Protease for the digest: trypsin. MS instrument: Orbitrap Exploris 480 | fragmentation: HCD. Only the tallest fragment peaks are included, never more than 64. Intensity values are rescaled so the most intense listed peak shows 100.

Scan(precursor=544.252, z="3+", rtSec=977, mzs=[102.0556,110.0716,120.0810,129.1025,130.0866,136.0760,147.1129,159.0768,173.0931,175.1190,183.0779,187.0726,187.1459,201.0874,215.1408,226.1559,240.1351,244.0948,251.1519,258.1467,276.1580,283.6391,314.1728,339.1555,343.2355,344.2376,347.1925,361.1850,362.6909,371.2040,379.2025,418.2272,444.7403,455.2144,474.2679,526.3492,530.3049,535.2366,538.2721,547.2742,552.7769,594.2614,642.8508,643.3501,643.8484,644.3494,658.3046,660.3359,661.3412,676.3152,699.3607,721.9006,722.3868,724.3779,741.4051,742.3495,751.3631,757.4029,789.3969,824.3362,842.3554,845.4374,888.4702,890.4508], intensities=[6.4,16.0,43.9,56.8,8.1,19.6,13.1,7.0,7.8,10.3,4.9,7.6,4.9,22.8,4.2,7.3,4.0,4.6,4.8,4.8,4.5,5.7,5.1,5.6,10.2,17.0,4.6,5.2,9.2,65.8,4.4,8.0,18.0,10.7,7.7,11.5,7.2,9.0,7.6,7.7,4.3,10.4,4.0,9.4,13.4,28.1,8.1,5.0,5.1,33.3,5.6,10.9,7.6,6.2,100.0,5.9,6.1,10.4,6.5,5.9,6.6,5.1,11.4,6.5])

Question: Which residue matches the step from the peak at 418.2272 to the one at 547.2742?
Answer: Gap 129.0470: glutamate (E), residue mass 129.0426.

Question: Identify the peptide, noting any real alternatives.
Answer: ADGHNVM(+15.99)TIEEAAEK (99%)

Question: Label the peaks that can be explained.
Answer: Imm-E at 102.0556, Imm-H at 110.0716, y1-H2O at 129.1025, y1-NH3 at 130.0866, y1 at 147.1129, a2 at 159.0768, b2 at 187.0726, b3 at 244.0948, y2-H2O at 258.1467, y2 at 276.1580, y3 at 347.1925, y4 at 418.2272, y5 at 547.2742, b6 at 594.2614, y6-H2O at 658.3046, y6 at 676.3152, y7 at 789.3969, b8-H2O at 824.3362, b8 at 842.3554, y8 at 890.4508
Likely interfering peptide: EAFPNQNIR (2+, m/z 544.78): y1 at 175.1190, b2 at 201.0874, y4 at 530.3049, y5 at 644.3494, y6 at 741.4051, y7 at 888.4702